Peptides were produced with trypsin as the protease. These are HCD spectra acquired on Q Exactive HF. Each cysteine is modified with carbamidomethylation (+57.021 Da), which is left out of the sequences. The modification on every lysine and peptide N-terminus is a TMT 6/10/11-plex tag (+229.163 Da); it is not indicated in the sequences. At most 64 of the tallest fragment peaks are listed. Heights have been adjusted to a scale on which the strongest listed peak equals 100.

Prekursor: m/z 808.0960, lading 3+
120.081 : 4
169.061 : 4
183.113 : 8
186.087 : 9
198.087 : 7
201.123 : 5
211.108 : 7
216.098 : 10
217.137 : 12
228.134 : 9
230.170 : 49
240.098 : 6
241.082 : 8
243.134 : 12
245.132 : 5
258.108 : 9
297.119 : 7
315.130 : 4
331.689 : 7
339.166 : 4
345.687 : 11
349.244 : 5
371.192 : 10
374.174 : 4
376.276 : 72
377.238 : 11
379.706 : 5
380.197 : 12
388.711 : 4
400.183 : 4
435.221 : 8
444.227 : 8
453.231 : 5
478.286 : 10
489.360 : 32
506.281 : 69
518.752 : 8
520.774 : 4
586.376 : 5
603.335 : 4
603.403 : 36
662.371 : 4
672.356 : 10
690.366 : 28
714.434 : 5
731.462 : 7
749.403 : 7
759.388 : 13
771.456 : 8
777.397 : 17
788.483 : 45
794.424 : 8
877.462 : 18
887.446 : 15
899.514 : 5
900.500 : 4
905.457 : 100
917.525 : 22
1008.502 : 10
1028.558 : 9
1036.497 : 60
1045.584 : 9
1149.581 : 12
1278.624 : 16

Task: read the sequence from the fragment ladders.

With m/z 808.0960 and charge 3+, the precursor has a neutral mass of 2421.266 Da.

y series from the C-terminal end, starting value H2O + H+ (19.018):
y1 376.276: +357.258 = K(+229.16)
y2 489.360: +113.084 = L/I
y3 603.403: +114.043 = N
y4 731.462: +128.059 = Q
y5 788.483: +57.021 = G
y6 917.525: +129.042 = E
y7 1045.584: +128.059 = Q
Mass difference, last y ion to MH+: 1376.69 = residues not identified by this step

Reading from the N-terminal end, the b series starts at a proton (1.007):
b1 377.238: +376.231 = F with the terminal +229.16
b2 506.281: +129.043 = E
b3 603.335: +97.054 = P
b4 690.366: +87.031 = S
b5 777.397: +87.031 = S
b6 905.457: +128.060 = Q
b7 1036.497: +131.040 = M
b8 1149.581: +113.084 = L/I
b9 1278.624: +129.043 = E

From b 1278.624, y 1045.584 and the neutral mass: 99.07 = V

matched_peptide = FEPSSQMIEVQEGQNLK; calculated_mass = 2421.262 Da. The mass differences alone cannot distinguish L from I.

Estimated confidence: confident
Marked peaks: {"120.081": "immonium F", "186.087": "GQ internal", "198.087": "SQ-H2O internal", "216.098": "SQ internal", "217.137": "MI-CO internal", "228.134": "VQ internal", "230.170": "whole tag", "240.098": "QE-H2O internal", "243.134": "IE internal", "245.132": "MI internal", "258.108": "QE internal", "297.119": "QEG-H2O internal", "315.130": "QEG internal", "349.244": "a(1)", "374.174": "MIE internal", "376.276": "y(1)", "377.238": "b(1)", "400.183": "PSSQ internal", "478.286": "a(2)", "489.360": "y(2)", "506.281": "b(2)", "586.376": "y(3)-NH3", "603.335": "b(3)", "603.403": "y(3)", "662.371": "a(4)", "672.356": "b(4)-H2O", "690.366": "b(4)", "714.434": "y(4)-NH3", "731.462": "y(4)", "749.403": "a(5)", "759.388": "b(5)-H2O", "771.456": "y(5)-NH3", "777.397": "b(5)", "788.483": "y(5)", "877.462": "a(6)", "887.446": "b(6)-H2O", "899.514": "y(6)-H2O", "900.500": "y(6)-NH3", "905.457": "b(6)", "917.525": "y(6)", "1008.502": "a(7)", "1028.558": "y(7)-NH3", "1036.497": "b(7)", "1045.584": "y(7)", "1149.581": "b(8)", "1278.624": "b(9)"}